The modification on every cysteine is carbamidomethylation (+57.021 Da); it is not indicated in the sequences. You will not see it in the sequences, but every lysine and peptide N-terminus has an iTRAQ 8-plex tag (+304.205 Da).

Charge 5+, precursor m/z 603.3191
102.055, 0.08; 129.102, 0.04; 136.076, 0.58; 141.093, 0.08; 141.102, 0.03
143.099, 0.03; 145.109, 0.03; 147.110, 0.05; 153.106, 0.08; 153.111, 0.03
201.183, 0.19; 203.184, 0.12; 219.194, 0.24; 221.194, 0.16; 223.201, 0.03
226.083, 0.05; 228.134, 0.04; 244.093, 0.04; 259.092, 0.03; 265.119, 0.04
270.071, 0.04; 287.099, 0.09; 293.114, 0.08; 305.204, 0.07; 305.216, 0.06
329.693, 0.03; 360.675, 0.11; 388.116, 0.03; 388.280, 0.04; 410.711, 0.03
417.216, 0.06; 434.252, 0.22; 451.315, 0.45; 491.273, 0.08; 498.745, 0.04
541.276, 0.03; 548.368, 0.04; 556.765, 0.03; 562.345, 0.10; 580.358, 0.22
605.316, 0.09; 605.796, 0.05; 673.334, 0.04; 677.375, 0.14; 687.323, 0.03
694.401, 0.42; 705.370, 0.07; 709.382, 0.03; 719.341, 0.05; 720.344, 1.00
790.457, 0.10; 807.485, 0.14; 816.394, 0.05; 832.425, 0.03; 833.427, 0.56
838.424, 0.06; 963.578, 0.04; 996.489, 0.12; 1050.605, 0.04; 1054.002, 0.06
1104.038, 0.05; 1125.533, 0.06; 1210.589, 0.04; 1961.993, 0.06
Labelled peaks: 451.315 y1 +K; 580.358 y2 +E; 694.401 y3 +N; 807.485 y4 +I; 963.578 y6 +GV; 1050.605 y7 +S; 434.252 b1 +E; 491.273 b2 +G; 605.316 b3 +N; 720.344 b4 +D; 833.427 b5 +L; 996.489 b6 +Y; 1125.533 b7 +E; 1054.002 b13++; 562.345 y2-H2O; 677.375 y3-NH3; 790.457 y4-NH3; 816.394 b5-NH3; 226.083 NE-H2O internal; 228.134 IN internal; 244.093 NE internal; 259.092 EE internal; 265.119 YE-CO internal; 287.099 GND internal; 293.114 YE internal; 709.382 EM(+15.99)K internal; 838.424 EEM(+15.99)K internal; 102.055 immonium E; 136.076 immonium Y; 305.216 tag ion
Match: EGNDLYEEM(+15.99)KESGVINEK, 0.99
Mods: oxidation on M9 | Calculated mass: 3011.5526 Da | Share of listed intensity explained: 71% | Backbone bonds with an ion: 14 of 17 | Precursor neutral mass: 3011.559 Da | Order taken from the database: E8-E11

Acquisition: The sample comes from Phaeodactylum tricornutum. Conditions of this sample: material: cells; fraction: fraction 2. The instrument used was LTQ Orbitrap Velos.